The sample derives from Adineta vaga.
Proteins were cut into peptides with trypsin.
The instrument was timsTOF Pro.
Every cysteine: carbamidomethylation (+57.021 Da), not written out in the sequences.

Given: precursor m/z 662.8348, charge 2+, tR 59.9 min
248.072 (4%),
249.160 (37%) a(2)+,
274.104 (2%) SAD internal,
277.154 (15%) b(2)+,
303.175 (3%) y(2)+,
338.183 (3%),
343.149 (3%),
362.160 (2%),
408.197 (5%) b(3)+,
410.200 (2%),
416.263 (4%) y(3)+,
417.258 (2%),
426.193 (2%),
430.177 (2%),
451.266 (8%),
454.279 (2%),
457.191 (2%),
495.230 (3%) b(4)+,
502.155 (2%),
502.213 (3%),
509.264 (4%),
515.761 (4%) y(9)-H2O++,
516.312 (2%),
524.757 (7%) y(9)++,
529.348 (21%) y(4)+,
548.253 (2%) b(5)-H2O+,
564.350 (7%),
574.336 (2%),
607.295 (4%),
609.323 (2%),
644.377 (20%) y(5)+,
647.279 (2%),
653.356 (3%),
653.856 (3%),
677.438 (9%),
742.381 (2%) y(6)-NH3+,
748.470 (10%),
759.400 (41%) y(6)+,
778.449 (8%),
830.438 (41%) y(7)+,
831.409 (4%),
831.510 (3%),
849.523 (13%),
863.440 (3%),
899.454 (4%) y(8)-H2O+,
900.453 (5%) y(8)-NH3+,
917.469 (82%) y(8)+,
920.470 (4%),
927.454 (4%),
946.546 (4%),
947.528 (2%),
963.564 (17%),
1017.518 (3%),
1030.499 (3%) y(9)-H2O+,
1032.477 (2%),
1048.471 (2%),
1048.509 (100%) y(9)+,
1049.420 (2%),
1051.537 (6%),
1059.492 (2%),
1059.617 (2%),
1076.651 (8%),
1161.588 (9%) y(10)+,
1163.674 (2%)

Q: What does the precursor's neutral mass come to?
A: Multiplying (m/z − 1.00728) by 2 gives a neutral mass of 1323.655 Da.

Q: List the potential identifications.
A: YIMSADDLLQR
P(correct): 0.99

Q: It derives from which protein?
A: Spectrin beta chain (JYZ213_LOCUS40122, A0A815NT98, Adineta steineri), residues 585 to 595; the same sequence is also encoded elsewhere (other genes: 7).

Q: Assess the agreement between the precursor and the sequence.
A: Referenced to the computed m/z of 662.8319, the error is +4.3 ppm.